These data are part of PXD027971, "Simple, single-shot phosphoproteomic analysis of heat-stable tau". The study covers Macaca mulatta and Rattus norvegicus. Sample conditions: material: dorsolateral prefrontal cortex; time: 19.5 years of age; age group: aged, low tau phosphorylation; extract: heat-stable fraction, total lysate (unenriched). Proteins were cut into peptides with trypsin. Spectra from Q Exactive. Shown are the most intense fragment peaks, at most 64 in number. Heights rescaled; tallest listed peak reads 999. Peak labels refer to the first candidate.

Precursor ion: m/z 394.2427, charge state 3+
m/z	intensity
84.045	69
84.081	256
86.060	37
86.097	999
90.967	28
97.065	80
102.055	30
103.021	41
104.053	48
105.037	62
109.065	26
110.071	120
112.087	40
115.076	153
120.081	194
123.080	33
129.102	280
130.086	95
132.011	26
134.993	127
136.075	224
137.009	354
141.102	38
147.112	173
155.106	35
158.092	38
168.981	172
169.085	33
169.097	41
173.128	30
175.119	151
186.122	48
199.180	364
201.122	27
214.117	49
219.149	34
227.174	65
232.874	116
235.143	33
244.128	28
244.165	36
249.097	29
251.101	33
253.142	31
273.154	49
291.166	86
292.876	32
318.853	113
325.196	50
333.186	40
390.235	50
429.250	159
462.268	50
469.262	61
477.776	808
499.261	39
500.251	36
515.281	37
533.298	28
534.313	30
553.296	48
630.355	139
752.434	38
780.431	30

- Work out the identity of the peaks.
  175.119 (y1) | 333.186 (y3) | 533.298 (y5) | 630.355 (y6) | 429.250 (y8++) | 477.776 (y9++) | 318.853 (y9+++) | 534.313 (y10++) | 227.174 (b2) | 158.092 (y1-NH3) | 469.262 (y9-NH3++) | 199.180 (a2) | 141.102 (internal-PA-CO) | 169.097 (internal-PA) | 173.128 (internal-SL-CO) | 201.122 (internal-SL) | 325.196 (internal-PAR) | 86.097 (immonium L/I) | 112.087 (immonium R-NH3)

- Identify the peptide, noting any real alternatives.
  LLPARPSLSAR
Est. probability: 99%